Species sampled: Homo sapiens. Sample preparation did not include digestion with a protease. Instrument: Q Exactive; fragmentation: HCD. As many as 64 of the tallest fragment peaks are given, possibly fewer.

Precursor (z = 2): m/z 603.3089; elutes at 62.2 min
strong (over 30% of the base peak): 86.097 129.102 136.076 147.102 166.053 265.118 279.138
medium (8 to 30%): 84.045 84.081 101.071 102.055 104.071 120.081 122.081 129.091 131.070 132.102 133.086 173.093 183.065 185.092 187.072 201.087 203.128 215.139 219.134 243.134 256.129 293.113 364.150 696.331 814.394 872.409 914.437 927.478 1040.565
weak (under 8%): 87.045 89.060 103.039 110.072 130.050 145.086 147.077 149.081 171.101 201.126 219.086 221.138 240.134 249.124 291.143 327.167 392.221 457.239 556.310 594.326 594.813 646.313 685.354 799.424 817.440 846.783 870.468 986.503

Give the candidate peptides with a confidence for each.
- AEKQVEELLM(+15.99): high

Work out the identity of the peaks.
84.05 (immonium E-H2O), 84.08 (immonium K-NH3), 86.10 (immonium L/I), 101.07 (immonium Q), 102.06 (immonium E), 166.05 (y1), 173.09 (a2), 201.09 (b2), 215.14 (y2-CH4SO), 279.14 (y2), 392.22 (y3), 457.24 (b4), 556.31 (b5), 685.35 (b6), 814.39 (b7), 927.48 (b8), 1040.57 (b9)

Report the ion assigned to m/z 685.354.
m/z 685.354, ion b6, the first 6 residues (AEKQVE), charge 1+.

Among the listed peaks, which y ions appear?
y1, y2 and y3.

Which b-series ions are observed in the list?
b2, b4, b5, b6, b7, b8 and b9.

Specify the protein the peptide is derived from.
ELKS/Rab6-interacting/CAST family member 1 (ERC1, Q8IUD2), residues 870 to 879.